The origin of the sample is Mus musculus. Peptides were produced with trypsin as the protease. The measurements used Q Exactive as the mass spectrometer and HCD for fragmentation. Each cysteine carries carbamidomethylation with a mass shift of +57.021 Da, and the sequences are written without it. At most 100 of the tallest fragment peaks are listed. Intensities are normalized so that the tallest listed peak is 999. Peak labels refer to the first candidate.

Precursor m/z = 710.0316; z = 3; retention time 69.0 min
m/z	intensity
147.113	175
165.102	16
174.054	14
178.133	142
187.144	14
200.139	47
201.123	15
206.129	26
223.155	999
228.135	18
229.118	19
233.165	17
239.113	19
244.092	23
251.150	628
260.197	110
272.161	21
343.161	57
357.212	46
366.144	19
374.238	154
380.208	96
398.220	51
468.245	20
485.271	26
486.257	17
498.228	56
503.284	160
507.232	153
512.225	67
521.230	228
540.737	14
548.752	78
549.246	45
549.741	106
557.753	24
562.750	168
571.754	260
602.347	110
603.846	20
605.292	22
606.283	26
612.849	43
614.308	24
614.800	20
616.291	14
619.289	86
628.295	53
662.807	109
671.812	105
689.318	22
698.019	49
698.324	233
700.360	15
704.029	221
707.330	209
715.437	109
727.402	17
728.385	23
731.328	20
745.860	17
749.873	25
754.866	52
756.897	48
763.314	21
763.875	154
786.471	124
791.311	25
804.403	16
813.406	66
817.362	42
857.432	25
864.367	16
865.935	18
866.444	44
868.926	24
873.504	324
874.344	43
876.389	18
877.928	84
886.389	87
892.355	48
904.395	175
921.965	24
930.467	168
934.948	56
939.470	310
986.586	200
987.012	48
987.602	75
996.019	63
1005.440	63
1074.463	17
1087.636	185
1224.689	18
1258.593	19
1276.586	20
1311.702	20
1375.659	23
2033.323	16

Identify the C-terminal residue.
Lysine (K)

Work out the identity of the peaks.
147.113 (y1 +K), 260.197 (y2 +L), 374.238 (y3 +N), 503.284 (y4 +E), 602.347 (y5 +V), 715.437 (y6 +L), 786.471 (y7 +A), 873.504 (y8 +S), 986.586 (y9 +L), 1087.636 (y10 +T), 1224.689 (y11 +H), 612.849 (y11(2+)), 756.897 (y15(2+)), 865.935 (y16(2+) +W(diox)), 939.470 (y17(2+) +F), 996.019 (y18(2+) +I), 251.150 (b2 +HI), 398.220 (b3 +F), 616.291 (b4 +W(diox)), 817.362 (b7 +GSG), 904.395 (b8 +S), 521.230 (b9(2+) +H), 571.754 (b10(2+) +T), 628.295 (b11(2+) +L), 671.812 (b12(2+) +S), 707.330 (b13(2+) +A), 763.875 (b14(2+) +L), 813.406 (b15(2+) +V), 877.928 (b16(2+) +E), 934.948 (b17(2+) +N), 357.212 (y3-NH3), 485.271 (y4-H2O), 486.257 (y4-NH3), 603.846 (y11-H2O(2+)), 857.432 (y16-NH3(2+)), 930.467 (y17-H2O(2+)), 987.012 (y18-H2O(2+)), 380.208 (b3-H2O), 886.389 (b8-H2O), 512.225 (b9-H2O(2+)), 562.750 (b10-H2O(2+)), 619.289 (b11-H2O(2+)), 662.807 (b12-H2O(2+)), 698.324 (b13-H2O(2+)), 754.866 (b14-H2O(2+)), 804.403 (b15-H2O(2+)), 868.926 (b16-H2O(2+)), 223.155 (a2), 704.029 (precursor-H2O(3+)), 200.139 (int(NL-CO)), 201.123 (int(LS)), 228.135 (int(NL)), 229.118 (int(VE)), 239.113 (int(HT)), 244.092 (int(EN)), 272.161 (int(LSA)), 343.161 (int(VEN)), 366.144 (int(FW(diox)))

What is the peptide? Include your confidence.
HIFW(diox)GSGSHTLSALVENLK
Assignment confidence: 90%